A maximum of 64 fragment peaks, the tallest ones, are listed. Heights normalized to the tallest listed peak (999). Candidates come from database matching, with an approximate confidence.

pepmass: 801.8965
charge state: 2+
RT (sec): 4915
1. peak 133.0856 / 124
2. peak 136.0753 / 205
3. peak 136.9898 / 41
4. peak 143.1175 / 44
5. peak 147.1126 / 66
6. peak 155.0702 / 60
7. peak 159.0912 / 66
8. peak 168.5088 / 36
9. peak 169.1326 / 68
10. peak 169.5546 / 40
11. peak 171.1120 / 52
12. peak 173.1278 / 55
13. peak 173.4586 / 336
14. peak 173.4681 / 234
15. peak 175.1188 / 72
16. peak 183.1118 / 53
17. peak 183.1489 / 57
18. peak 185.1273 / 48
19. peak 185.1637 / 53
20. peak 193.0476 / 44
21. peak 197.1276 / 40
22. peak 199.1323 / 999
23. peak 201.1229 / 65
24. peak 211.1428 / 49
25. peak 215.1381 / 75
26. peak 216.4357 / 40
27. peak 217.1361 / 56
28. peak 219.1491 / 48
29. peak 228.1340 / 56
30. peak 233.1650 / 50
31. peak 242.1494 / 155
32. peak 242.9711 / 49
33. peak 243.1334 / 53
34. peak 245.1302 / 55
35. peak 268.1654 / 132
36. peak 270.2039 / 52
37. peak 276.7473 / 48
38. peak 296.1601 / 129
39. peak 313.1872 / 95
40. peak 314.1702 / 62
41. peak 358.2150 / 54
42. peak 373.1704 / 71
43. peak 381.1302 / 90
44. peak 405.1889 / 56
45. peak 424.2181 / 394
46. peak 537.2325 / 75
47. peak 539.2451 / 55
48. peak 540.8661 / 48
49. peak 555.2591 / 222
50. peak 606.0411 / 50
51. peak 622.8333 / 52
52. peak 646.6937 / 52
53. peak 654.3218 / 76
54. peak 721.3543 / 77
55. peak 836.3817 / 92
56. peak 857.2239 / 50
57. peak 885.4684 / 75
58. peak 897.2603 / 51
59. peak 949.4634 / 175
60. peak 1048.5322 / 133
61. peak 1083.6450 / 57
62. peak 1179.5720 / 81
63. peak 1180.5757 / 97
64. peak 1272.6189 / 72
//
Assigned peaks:
ion	m/z
y1 +K	147.1126
y4 +M[Oxidation]NE	537.2325
y6 +AL	721.3543
y7 +D	836.3817
y8 +I	949.4634
y9 +V	1048.5322
y10 +M	1179.5720
b3 +[Gln->pyro-Glu]-QAI	296.1601
b4 +Q	424.2181
b5 +M	555.2591
b6 +V	654.3218
y3-NH3	373.1704
y8-CH4SO	885.4684
a3	268.1654
AIQ internal	313.1872
y10 13C	1180.5757
Likeliest peptide: [Gln->pyro-Glu]-QAIQMVIDALM[Oxidation]NEK
Confidence in the match: 0.99
Other candidates: nothing close
Mods: cyclisation to pyroglutamate on the N-terminus and oxidation on M11
Monoisotopic mass: 1601.7793 Da
Matched intensity: 32%
Bonds covered: 8 of 13
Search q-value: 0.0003
Neutral mass: 1601.778 Da
Stretches of unproven order: Q1-I3, A9-L10, M11-E13

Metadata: Digestion was done with trypsin. Run on Orbitrap Fusion, fragmented with HCD.